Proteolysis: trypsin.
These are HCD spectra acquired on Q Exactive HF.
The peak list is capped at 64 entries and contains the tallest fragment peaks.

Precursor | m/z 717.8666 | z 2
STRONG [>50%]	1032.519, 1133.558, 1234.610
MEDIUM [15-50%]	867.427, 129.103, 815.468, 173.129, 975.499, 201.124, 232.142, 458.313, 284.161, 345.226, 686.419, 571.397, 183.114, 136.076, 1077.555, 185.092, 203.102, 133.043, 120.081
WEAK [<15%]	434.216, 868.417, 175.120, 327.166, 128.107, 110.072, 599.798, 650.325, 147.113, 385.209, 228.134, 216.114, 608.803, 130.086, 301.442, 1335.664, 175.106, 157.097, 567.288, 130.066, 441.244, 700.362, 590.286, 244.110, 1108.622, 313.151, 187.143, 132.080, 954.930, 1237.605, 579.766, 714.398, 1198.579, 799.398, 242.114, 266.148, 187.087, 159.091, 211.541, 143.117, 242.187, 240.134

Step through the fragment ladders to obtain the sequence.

The neutral mass is 1433.719 Da for the 2+ precursor at m/z 717.8666.

y ladder from the C-terminus, baseline water + proton = 19.018:
y1 175.120: +156.102 = R
y2 232.142: +57.022 = G
y3 345.226: +113.084 = L/I
y4 458.313: +113.087 = L/I
y5 571.397: +113.084 = L/I
y6 686.419: +115.022 = D
y7 815.468: +129.049 = E
y8 975.499: +160.031 = C(+57.02)
y9 1032.519: +57.020 = G
y10 1133.558: +101.039 = T
y11 1234.610: +101.052 = T
y12 1335.664: +101.054 = T
Step from the last y ion to MH+: 99.06 = V

Peptide: VTTTGC(cam)EDILLGR | calculated mass: 1433.718 Da. The masses do not tell L from I, so that choice is not read from the ladders.

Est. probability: 0.99
Fragment matches: 175.120 (y1); 232.142 (y2); 345.226 (y3); 458.313 (y4); 571.397 (y5); 686.419 (y6); 815.468 (y7); 975.499 (y8); 1032.519 (y9); 1133.558 (y10); 567.288 (y10^2+); 1234.610 (y11); 1335.664 (y12); 201.124 (b2); 608.803 (y11-H2O^2+); 183.114 (b2-H2O); 284.161 (b3-H2O); 385.209 (b4-H2O); 173.129 (a2); 185.092 (TT-H2O internal); 203.102 (TT internal); 133.043 (Imm-C(cam))